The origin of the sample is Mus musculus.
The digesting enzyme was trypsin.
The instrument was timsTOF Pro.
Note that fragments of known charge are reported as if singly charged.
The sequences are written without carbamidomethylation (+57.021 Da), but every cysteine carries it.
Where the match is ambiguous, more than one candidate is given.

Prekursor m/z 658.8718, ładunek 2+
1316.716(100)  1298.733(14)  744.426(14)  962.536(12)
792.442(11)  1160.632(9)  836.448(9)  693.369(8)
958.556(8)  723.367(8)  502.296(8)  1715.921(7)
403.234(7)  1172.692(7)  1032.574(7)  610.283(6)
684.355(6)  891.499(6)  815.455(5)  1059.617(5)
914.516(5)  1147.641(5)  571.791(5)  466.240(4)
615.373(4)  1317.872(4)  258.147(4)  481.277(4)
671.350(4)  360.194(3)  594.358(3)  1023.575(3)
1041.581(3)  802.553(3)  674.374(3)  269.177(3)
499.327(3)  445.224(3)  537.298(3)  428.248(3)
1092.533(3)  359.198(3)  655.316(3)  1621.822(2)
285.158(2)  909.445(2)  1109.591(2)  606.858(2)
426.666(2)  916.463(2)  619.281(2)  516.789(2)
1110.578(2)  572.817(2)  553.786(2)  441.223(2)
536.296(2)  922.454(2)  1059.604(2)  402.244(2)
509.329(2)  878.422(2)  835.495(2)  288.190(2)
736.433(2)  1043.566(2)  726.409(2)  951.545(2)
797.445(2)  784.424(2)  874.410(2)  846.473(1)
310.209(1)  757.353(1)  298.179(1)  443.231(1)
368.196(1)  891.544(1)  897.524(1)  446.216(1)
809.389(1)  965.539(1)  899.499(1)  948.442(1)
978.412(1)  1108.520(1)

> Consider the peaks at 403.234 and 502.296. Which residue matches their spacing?
Spacing 99.062 -> valine (V), residue mass 99.068.

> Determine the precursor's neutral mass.
Taking the proton mass 1.00728 off the m/z and then multiplying by 2 gives 1315.729 Da.

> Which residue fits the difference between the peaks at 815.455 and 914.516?
With a residue mass of 99.068, valine (V) matches the gap of 99.061.

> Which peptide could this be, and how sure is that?
1. SGLTK[+86.0368]ELVEVR (90%)

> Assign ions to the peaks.
b3 (258.147); b4 (359.198); y3 (403.234); y4 (502.296); y5 (615.373); b6-H2O (684.355); y6-H2O (726.409); y6 (744.426); b7-H2O (797.445); b7 (815.455); b8 (914.516); y7 (958.556); y8-H2O (1041.581); b9 (1043.566); y8 (1059.604); y9 (1172.692)

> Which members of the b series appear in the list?
b3, b4, b7, b8 and b9.

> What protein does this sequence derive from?
Rootletin (Crocc, Q8CJ40), residues 677 to 687.

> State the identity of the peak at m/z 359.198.
m/z 359.198 is due to b4, that is, the first 4 residues (SGLT), charge 1+.